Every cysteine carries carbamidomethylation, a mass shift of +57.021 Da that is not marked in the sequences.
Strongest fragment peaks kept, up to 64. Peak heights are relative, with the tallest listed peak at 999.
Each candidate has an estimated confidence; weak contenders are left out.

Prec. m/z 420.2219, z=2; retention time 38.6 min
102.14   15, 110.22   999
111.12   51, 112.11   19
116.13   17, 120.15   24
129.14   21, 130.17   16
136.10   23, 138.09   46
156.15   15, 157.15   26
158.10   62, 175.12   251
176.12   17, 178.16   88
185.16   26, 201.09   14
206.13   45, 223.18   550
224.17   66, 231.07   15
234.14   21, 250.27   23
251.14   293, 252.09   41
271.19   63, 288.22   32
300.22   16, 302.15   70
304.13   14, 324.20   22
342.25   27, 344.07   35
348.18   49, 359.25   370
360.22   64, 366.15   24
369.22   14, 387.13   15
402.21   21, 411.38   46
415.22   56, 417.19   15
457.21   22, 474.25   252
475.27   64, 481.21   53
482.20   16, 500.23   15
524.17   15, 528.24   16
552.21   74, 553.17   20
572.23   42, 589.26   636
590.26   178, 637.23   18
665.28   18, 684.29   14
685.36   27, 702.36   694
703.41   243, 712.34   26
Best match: HLDDALR (tentative); or HLDDAIR (tentative)
Neutral mass: 838.429 Da
Assignments, taking the likeliest candidate:
175.12: y_1
288.22: y_2
359.25: y_3
474.25: y_4
589.26: y_5
702.36: y_6
251.14: b_2
366.15: b_3
481.21: b_4
552.21: b_5
157.15: y_1-H2O
158.10: y_1-NH3
271.19: y_2-NH3
342.25: y_3-NH3
457.21: y_4-NH3
572.23: y_5-NH3
685.36: y_6-NH3
348.18: b_3-H2O
223.18: a_2
360.22: y_3 isotope
475.27: y_4 isotope
482.20: b_4 isotope
553.17: b_5 isotope
590.26: y_5 isotope
703.41: y_6 isotope

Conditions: Sample species: Homo sapiens. Recorded for this sample: material: skeletal muscle biopsy; clinical group: healthy (no neuromuscular disorder); extract: whole tissue protein lysate, tryptic digest. Digestion protease: trypsin. MS2 spectra: HCD, acquired on Orbitrap Fusion Lumos. MS2 resolution: low (0.5 m/z tolerance).